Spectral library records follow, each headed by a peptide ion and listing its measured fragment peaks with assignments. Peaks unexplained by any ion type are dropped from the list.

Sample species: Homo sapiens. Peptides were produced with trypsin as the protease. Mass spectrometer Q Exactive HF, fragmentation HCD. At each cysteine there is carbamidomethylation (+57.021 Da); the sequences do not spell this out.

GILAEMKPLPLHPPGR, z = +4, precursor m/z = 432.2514
    143.118   90 = a(2)
    157.133   13 = LA-CO internal
    171.112   13 = b(2)
    173.092   3 = AE-CO internal
    175.119   10 = y(1)
    183.149   19 = PL-CO internal
    185.129   13 = LA internal
    201.087   3 = AE internal
    211.144   12 = PL internal
    213.626   19 = y(4)++
    260.143   5 = MK internal
    282.155   15 = y(5)++
    314.170   17 = LAE internal
    329.193   17 = y(3)
    348.200   3 = PLH internal
    387.223   23 = y(7)++
    409.220   4 = y(4)-NH3
    426.245   100 = y(4)
    481.604   4 = y(13)+++
    492.292   16 = y(9)++
    556.340   4 = y(10)++
    558.336   3 = PLPLH internal
    563.306   15 = y(5)
    686.386   12 = y(12)++
    773.441   21 = y(7)
    983.575   16 = y(9)
Probability: 0.99

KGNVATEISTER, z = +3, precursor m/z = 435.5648
    102.055   28 = immonium E
    158.092   3 = y(1)-NH3
    169.097   4 = b(2)-NH3
    172.072   3 = GN internal
    175.119   37 = y(1)
    183.112   2 = IS-H2O internal
    186.124   4 = b(2)
    201.123   4 = IS internal
    203.102   4 = TE-CO internal
    213.088   8 = TE-H2O internal
    231.097   7 = TE internal
    271.142   2 = GNV internal
    277.159   3 = b(6)-H2O++
    283.141   2 = b(3)-NH3
    287.134   3 = y(2)-NH3
    300.166   8 = b(3)
    304.162   8 = y(2)
    342.180   2 = GNVA internal
    371.240   7 = a(4)
    382.209   8 = b(4)-NH3
    388.180   4 = y(3)-NH3
    399.237   23 = b(4)
    405.210   20 = y(3)
    453.246   4 = b(5)-NH3
    470.272   19 = b(5)
    474.228   2 = y(4)-H2O
    492.241   100 = y(4)
    494.254   3 = y(9)-H2O++
    553.310   12 = b(6)-H2O
    571.319   12 = b(6)
    605.325   30 = y(5)
    682.353   11 = b(7)-H2O
    700.361   27 = b(7)
    716.361   9 = y(6)-H2O
    734.366   12 = y(6)
    835.411   8 = y(7)
Probability: 0.99

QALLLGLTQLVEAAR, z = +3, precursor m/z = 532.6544
    158.093   5 = y(1)-NH3
    172.108   4 = a(2)
    175.119   28 = y(1)
    200.103   5 = b(2)
    246.156   4 = y(2)
    298.212   8 = ALL internal
    313.189   16 = b(3)
    317.193   31 = y(3)
    384.723   5 = y(7)-H2O++
    408.263   8 = b(4)-H2O
    409.244   16 = b(4)-NH3
    426.269   10 = b(4)
    446.236   62 = y(4)
    521.347   5 = b(5)-H2O
    545.304   100 = y(5)
    578.373   15 = b(6)-H2O
    579.352   14 = b(6)-NH3
    596.384   17 = b(6)
    658.388   69 = y(6)
    709.460   10 = b(7)
    769.427   14 = y(7)-NH3
    786.448   23 = y(7)
    887.492   12 = y(8)
Probability: 0.99

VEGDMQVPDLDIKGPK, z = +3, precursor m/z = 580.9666
    129.102   24 = y(1)-H2O
    130.086   13 = y(1)-NH3
    147.113   22 = y(1)
    201.123   40 = a(2)
    229.118   13 = b(2)
    301.187   11 = y(3)
    302.097   5 = EGD internal
    304.096   3 = GDM internal
    401.166   4 = b(4)
    429.281   14 = y(4)
    432.155   12 = GDMQ internal
    441.198   19 = PDLD internal
    491.780   20 = y(9)++
    542.366   13 = y(5)
    554.279   10 = PDLDI internal
    657.392   3 = y(6)
    660.269   10 = b(6)
    770.474   15 = y(7)
    982.557   100 = y(9)
    1081.622   10 = y(10)
Probability: 0.99